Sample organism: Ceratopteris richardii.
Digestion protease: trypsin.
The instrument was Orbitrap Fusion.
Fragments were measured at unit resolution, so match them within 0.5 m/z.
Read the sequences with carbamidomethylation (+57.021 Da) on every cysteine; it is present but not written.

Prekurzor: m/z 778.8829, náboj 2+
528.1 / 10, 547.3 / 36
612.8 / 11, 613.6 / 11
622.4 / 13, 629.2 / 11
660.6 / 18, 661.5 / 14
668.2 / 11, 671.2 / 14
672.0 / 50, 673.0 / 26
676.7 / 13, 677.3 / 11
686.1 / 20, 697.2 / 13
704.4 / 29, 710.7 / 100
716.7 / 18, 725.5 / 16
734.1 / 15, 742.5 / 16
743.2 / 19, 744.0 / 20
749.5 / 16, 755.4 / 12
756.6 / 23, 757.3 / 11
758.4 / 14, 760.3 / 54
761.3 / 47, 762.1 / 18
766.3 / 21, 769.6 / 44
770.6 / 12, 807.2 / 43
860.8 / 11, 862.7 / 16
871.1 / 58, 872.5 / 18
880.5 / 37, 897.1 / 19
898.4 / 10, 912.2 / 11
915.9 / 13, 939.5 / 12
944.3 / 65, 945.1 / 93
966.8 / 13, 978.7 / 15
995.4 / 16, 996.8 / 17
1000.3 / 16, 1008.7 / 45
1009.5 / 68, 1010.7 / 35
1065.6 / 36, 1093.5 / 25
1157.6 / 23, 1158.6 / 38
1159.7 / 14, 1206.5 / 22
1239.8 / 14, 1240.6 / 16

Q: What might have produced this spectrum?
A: GFLDEDGYLTLTGR
Assignment confidence: 99%

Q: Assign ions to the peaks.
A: y5 547.3 | y6 660.6 | b6 677.3 | b7 734.1 | precursor-H2O^2 769.6 | y8 880.5 | y9 995.4 | b10-H2O 1093.5 | b11-H2O 1206.5

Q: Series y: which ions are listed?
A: y5, y6, y8 and y9.